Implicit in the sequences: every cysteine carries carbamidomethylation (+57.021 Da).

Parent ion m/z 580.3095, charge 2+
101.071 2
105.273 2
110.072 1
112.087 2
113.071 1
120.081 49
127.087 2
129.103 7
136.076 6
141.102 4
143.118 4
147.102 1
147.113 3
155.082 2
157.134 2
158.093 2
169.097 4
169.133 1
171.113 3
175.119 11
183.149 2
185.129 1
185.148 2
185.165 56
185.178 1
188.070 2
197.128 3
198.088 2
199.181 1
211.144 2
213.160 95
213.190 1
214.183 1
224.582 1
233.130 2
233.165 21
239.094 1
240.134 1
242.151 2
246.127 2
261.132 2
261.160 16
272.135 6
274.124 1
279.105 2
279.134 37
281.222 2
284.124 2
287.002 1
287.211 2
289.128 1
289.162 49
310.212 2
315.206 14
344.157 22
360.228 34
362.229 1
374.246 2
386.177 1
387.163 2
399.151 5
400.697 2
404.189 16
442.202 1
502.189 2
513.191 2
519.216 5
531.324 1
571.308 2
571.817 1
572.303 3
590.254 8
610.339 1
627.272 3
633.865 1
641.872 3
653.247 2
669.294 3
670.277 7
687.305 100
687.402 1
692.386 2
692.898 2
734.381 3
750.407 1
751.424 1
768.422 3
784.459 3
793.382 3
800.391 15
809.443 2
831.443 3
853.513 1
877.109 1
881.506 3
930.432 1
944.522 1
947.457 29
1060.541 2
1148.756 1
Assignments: y1 175.119, y2 289.162, y3 404.189, y4 519.216, y5 590.254, y6 687.305, y6++ 344.157, y7 800.391, y7++ 400.697, y8 947.457, y9 1060.541, b2 213.160, b3 360.228, y1-NH3 158.093, y2-NH3 272.135, y3-H2O 386.177, y3-NH3 387.163, y4-NH3 502.189, y6-H2O 669.294, y6-NH3 670.277, y8-NH3 930.432, a2 185.165, prec-H2O++ 571.308, int(PA-CO) 141.102, int(PA) 169.097, int(LP-CO) 183.149, int(LP) 211.144, int(LF-CO) 233.165, int(LF) 261.160, int(PAD) 284.124, int(LFL) 374.246, int(PADD) 399.151, int(PADDN) 513.191, R-NH3 immonium 112.087, F immonium 120.081
Match: VLFLPADDNR
Certainty: 99%
Error: +1.0 ppm | Explained intensity: 77% | Cleavages seen: 9 of 9 | Order taken from the database: none

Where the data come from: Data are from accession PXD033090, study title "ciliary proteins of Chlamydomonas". Material from Chlamydomonas reinhardtii was analysed. Protease for the digest: trypsin. How were the spectra acquired? On Q Exactive HF, using HCD.